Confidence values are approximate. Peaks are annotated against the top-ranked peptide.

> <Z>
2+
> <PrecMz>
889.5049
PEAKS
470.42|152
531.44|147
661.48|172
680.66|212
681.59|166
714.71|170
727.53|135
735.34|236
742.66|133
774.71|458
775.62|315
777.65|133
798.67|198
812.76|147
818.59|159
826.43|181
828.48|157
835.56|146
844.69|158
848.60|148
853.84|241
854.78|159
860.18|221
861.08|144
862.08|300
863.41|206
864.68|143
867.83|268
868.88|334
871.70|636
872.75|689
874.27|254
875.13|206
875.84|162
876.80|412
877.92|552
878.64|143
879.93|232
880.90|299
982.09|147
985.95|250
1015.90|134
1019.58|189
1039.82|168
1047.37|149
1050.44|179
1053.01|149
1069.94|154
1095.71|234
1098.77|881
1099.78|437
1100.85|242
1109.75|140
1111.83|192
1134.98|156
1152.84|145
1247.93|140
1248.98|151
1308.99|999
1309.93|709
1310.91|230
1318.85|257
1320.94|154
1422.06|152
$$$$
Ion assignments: y12 (1308.99), y10 (1098.77), y12 M+1 (1309.93), y10 M+1 (1099.78), b8 (876.80), parent-H2O++ (880.90), b6 (680.66), b10 (1134.98), b4 (470.42), y13 (1422.06), y5 (531.44), b11 (1247.93), b7 (777.65)
Assignment: KVELPIPVEELPESAK (98%)
Elemental formula: C81H136N18O26
Intensity explained: 30%
Cleavages seen: 7 of 15
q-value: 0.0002
Source protein: Uncharacterized protein (SELMODRAFT_444278, D8S8M4)
Protein positions: 3153-3168
Observed mass: 1776.995 Da
Order not fixed by the main ion series: K1-E3, P5-I6, P12-K16

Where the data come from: The biological material was derived from Selaginella moellendorffii. Sample details: run type: fraction series; material: green tissue; extract: native protein extract, size exclusion chromatography; fraction: SEC fraction 05. The digest was prepared with trypsin. The experiment used Orbitrap Fusion Lumos as its mass spectrometer. Fragment masses are of low resolution, good to about 0.5 m/z.